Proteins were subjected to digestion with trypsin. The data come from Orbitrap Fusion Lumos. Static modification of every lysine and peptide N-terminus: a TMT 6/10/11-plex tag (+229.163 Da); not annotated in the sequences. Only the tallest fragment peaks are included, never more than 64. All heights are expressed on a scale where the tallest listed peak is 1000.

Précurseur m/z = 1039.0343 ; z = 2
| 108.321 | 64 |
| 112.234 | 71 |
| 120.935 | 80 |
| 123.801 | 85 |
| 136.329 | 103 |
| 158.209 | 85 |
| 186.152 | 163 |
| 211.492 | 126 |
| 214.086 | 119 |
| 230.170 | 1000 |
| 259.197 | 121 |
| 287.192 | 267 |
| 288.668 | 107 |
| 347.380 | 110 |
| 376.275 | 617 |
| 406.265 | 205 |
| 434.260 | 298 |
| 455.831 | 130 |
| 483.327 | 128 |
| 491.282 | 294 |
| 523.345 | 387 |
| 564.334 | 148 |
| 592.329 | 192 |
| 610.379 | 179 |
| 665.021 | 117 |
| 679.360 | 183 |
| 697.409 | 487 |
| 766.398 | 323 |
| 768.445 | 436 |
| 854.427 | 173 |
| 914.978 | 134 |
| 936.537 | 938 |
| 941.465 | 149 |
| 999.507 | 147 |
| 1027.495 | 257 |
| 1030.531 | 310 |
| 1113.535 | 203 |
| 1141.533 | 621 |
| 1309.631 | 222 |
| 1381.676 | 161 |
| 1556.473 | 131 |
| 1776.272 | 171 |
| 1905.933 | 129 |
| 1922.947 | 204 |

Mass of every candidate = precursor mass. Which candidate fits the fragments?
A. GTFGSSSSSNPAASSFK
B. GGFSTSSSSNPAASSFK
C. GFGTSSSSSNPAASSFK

C = GFGTSSSSSNPAASSFK. The counts of b and y ions that match are 13 for A, 13 for B and 15 for C.

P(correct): 0.99
Peak annotations: intact tag 230.170; a1+ 259.197; b1+ 287.192; y1+ 376.275; a2+ 406.265; b2+ 434.260; b3+ 491.282; y2+ 523.345; a4+ 564.334; b4+ 592.329; y3+ 610.379; b5+ 679.360; y4+ 697.409; b6+ 766.398; y5+ 768.445; y7+ 936.537; b9+ 1027.495; precursor-NH3++ 1030.531; a10+ 1113.535; b10+ 1141.533; b12+ 1309.631; y12-NH3+ 1381.676